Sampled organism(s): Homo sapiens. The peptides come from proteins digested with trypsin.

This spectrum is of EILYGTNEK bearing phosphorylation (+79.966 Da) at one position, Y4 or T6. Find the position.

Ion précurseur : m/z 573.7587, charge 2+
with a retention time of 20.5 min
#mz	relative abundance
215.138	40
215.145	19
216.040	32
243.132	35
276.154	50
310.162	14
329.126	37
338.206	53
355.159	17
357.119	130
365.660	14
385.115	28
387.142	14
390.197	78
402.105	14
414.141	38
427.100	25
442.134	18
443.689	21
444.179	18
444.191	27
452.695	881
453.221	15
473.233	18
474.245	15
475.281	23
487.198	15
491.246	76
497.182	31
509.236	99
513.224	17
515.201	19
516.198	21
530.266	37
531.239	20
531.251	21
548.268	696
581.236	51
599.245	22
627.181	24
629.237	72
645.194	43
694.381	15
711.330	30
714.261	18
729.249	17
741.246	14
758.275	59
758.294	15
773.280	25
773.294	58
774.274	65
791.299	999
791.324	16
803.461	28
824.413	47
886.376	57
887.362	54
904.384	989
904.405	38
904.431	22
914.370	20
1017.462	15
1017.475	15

The modification must be on Y4, not on T6, to fit y4 at 491.246, y5 at 548.268 and b4 at 599.245. Modification site Y4, peptide EILY[+79.9663]GTNEK.

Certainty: confident
Fragment assignments:
* 276.154 = y2
* 390.197 = y3
* 491.246 = y4
* 548.268 = y5
* 791.299 = y6
* 904.384 = y7
* 452.695 = y7²⁺
* 1017.462 = y8
* 509.236 = y8²⁺
* 243.132 = b2
* 599.245 = b4
* 473.233 = y4-H2O
* 530.266 = y5-H2O
* 531.239 = y5-NH3
* 773.280 = y6-H2O
* 774.274 = y6-NH3
* 387.142 = y6-H2O²⁺
* 886.376 = y7-H2O
* 887.362 = y7-NH3
* 443.689 = y7-H2O²⁺
* 444.179 = y7-NH3²⁺
* 338.206 = b3-H2O
* 581.236 = b4-H2O
* 215.138 = a2
* 329.126 = LY[+79.9663]-CO internal
* 357.119 = LY[+79.9663] internal
* 402.105 = Y[+79.9663]GT internal
* 414.141 = LY[+79.9663]G internal